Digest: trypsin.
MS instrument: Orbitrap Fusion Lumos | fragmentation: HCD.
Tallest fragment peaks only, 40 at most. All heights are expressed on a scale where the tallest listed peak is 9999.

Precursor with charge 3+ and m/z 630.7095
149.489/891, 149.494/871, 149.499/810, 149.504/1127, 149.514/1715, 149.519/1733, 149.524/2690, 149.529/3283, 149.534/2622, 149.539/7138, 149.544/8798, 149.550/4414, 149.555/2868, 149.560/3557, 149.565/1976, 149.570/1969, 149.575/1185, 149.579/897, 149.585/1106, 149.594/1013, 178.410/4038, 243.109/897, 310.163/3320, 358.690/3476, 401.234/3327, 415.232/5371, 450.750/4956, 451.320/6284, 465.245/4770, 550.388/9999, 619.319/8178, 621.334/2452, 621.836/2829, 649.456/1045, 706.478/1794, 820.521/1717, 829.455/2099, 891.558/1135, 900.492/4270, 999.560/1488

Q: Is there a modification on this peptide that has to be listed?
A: Yes, list a TMTpro tag on the N-terminus, carbamidomethylation on C1 and a TMTpro tag on K13.

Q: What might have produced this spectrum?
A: [TMTpro]-C[Carbamidomethyl]PGPLAVANGVVK[TMTpro]
Probability correct: 0.99

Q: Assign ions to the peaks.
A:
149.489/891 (?), 149.494/871 (?), 149.499/810 (?), 149.504/1127 (?), 149.514/1715 (?), 149.519/1733 (?), 149.524/2690 (?), 149.529/3283 (?), 149.534/2622 (?), 149.539/7138 (?), 149.544/8798 (?), 149.550/4414 (?), 149.555/2868 (?), 149.560/3557 (?), 149.565/1976 (?), 149.570/1969 (?), 149.575/1185 (?), 149.579/897 (?), 149.585/1106 (?), 149.594/1013 (?), 178.410/4038 (?), 243.109/897 (internal ANG), 310.163/3320 (?), 358.690/3476 (?), 401.234/3327 (?), 415.232/5371 (?), 450.750/4956 (?), 451.320/6284 (y1), 465.245/4770 (b1), 550.388/9999 (y2), 619.319/8178 (b3), 621.334/2452 (?), 621.836/2829 (?), 649.456/1045 (y3), 706.478/1794 (y4), 820.521/1717 (y5), 829.455/2099 (b5), 891.558/1135 (y6), 900.492/4270 (b6), 999.560/1488 (b7)

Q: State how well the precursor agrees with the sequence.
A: The m/z should be 630.7091 in theory, so the error is +0.7 ppm.

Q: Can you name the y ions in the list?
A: y1, y2, y3, y4, y5 and y6.